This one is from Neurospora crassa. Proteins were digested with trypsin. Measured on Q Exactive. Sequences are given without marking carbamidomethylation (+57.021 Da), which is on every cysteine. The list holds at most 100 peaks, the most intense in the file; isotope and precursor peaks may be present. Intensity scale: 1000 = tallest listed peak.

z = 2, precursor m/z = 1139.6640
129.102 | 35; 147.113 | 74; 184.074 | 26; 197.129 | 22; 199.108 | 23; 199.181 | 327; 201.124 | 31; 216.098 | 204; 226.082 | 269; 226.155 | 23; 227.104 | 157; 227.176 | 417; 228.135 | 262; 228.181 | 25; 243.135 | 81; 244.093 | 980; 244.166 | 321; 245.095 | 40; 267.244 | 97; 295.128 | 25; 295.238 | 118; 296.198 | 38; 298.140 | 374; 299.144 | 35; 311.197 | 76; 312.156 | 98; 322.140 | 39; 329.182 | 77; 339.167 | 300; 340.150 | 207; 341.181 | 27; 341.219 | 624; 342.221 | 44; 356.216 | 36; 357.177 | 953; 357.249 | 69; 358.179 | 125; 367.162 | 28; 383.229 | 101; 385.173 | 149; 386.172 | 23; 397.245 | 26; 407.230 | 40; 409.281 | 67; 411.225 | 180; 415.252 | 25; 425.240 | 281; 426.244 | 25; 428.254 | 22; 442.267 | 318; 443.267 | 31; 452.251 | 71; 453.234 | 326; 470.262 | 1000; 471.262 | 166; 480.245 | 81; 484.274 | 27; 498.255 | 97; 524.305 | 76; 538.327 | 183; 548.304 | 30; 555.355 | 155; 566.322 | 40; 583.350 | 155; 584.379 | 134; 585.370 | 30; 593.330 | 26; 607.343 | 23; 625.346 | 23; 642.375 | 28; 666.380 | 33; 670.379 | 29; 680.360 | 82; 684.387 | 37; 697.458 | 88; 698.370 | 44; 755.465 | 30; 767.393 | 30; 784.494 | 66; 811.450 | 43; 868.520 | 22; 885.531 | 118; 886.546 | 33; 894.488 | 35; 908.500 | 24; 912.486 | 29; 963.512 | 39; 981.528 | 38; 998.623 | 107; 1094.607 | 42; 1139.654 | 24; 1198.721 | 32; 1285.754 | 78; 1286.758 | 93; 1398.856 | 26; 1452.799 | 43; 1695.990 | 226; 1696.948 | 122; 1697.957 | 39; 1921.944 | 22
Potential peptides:
#1 LLNEIPEALSSLLTSILNLPK (confidence 0.99)
Modifications: none
Theoretical neutral mass: 2277.3195 Da
Mass error: -2.7 ppm
Matched intensity: 56%
Bonds covered: 13 of 20
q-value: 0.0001
Precursor neutral mass: 2277.313 Da
Assignments:
y1	147.113
y2	244.166
y3	357.249
y5	584.379
y6	697.458
y7	784.494
y8	885.531
y9	998.623
y13	1398.856
y16	1695.990
b2	227.176
b3	341.219
b4	470.262
b5	583.350
y1-H2O	129.102
y2-H2O	226.155
y8-NH3	868.520
b4-H2O	452.251
b4-NH3	453.234
b5-NH3	566.322
a2	199.181
a4	442.267
int. PEA	298.140
int. LNE-H2O	339.167
int. LNE	357.177
int. IPEA	411.225
int. SLLT	415.252
int. SILN	428.254
int. PEALS	498.255
b2+i	228.181
int. PEA+i	299.144
b3+i	342.221
int. LNE+i	358.179
a4+i	443.267
b4+i	471.262